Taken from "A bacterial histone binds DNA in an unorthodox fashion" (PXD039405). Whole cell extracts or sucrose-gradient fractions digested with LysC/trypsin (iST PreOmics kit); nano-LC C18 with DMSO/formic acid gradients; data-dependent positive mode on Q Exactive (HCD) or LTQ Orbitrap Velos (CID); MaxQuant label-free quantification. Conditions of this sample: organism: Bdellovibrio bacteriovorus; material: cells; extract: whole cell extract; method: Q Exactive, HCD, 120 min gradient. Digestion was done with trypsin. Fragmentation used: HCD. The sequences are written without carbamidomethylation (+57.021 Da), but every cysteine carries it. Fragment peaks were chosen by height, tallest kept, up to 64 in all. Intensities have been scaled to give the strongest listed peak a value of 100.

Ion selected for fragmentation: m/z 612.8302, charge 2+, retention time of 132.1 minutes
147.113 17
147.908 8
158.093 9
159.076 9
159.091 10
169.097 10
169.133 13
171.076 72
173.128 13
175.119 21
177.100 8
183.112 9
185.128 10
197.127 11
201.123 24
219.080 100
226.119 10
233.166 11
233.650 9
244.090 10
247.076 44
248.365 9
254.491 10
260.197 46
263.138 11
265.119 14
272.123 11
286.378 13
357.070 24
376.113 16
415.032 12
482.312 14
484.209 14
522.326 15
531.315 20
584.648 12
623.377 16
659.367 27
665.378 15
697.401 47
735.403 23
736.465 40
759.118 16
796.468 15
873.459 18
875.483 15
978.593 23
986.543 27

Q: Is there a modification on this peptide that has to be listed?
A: No, there is none to report.

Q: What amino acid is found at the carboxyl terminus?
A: Lysine, symbol K.

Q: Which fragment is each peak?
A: 147.113 y1 +K; 260.197 y2 +L; 522.326 y4 +YV; 623.377 y5 +T; 736.465 y6 +I; 978.593 y8 +EI; 247.076 b2 +DM; 376.113 b3 +E; 219.080 a2

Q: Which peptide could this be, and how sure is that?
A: DMEIITYVLK (99%)